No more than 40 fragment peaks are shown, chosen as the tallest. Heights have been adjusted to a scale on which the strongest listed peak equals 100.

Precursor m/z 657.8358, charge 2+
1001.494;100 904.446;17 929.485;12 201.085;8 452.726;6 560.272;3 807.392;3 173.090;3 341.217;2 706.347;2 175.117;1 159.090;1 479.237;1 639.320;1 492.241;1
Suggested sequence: AELPPTGTSNATR (confident)
Molecular formula: C54H91N17O21
Calculated mass: 1313.6575 Da
Share of listed intensity explained: 88%
Cleavages seen: 6 of 12
Source protein: Myocardin-related transcription factor B (MRTFB, Q9ULH7)
Fragment ions:
y10 1001.494
y9 904.446
b2 201.085
y9^2+ 452.726
y8 807.392
a2 173.090
y7 706.347
y1 175.117
y10-H2O^2+ 492.241

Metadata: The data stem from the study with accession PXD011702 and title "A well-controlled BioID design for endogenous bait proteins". Material from Homo sapiens was analysed. Sample details: strain: HCT116; material: cells; treatment: doxorubicin and biotin; dose: doxorubicin 1 µM; biotin 50 µM; time: 24 h; medium: McCoy's 5A with dialyzed FBS; extract: streptavidin enrichment of biotinylated proteins. Proteins were digested with trypsin. Spectra from Q Exactive. Fragment peaks have been charge-reduced to 1+ wherever their charge could be determined.